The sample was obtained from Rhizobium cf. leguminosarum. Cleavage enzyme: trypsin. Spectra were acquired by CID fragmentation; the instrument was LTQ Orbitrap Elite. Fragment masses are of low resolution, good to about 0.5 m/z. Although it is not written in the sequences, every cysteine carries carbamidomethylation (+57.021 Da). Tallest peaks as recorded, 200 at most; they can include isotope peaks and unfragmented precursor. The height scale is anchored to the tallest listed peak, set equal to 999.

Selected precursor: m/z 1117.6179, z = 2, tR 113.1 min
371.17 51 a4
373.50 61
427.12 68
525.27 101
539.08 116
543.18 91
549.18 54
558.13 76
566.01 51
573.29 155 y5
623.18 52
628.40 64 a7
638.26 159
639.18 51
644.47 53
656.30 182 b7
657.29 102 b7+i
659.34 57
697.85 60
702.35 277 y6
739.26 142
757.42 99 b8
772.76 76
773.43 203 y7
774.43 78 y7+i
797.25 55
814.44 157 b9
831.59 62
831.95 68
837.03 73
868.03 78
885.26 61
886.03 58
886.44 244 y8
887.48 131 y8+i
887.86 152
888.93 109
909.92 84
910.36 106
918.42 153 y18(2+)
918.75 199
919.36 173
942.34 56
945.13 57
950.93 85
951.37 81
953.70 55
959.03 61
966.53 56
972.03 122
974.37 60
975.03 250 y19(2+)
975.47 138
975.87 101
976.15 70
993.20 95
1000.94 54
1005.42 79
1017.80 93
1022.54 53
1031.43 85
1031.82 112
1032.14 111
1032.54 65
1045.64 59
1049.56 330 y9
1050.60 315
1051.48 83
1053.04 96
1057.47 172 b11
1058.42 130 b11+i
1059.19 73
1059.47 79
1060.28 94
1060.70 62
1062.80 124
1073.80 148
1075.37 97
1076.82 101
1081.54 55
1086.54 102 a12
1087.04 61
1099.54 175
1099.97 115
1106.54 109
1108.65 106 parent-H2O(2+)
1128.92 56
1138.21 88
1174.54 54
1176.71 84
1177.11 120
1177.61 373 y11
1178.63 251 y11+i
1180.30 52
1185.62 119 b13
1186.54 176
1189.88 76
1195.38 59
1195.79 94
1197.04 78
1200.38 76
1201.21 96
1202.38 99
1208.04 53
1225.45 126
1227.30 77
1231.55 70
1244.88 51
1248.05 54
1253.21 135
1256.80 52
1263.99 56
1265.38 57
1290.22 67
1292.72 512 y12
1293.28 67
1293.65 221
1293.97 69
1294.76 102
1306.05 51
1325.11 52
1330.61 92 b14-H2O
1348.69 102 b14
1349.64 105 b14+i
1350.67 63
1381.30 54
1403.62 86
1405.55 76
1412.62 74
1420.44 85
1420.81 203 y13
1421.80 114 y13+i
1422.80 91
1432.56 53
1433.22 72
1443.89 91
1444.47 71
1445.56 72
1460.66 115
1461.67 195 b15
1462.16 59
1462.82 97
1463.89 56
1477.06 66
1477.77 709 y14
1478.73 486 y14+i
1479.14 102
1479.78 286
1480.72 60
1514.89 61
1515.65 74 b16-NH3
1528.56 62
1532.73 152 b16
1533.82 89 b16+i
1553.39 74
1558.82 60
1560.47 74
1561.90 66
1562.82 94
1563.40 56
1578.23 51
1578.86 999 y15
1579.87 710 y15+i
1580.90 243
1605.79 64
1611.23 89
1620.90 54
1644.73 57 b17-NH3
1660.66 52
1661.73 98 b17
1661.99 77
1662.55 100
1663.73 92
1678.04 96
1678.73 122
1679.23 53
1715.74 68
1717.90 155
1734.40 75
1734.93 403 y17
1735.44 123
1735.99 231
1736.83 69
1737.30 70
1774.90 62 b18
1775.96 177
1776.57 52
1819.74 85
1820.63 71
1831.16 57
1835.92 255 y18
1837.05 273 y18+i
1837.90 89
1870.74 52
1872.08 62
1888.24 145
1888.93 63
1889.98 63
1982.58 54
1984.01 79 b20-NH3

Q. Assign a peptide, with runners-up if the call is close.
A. TALITGVTGQDGAYLAELLLSK, probability 0.99

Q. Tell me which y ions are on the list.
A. y5, y6, y7, y8, y9, y11, y12, y13, y14, y15, y17, y18 and y19.

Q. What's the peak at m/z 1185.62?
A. For m/z 1185.62, the assignment is b13: the first 13 residues (TALITGVTGQDGA), charge 1+.

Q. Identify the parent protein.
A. GDP-mannose 4,6-dehydratase (gmd, A0ABD7PMB4, Rhizobium leguminosarum), residues 4 to 25; number of other genes with the same peptide: 1.

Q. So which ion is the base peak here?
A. m/z 1578.86 is identified as y15, representing the last 15 residues (TGQDGAYLAELLLSK), charge 1+.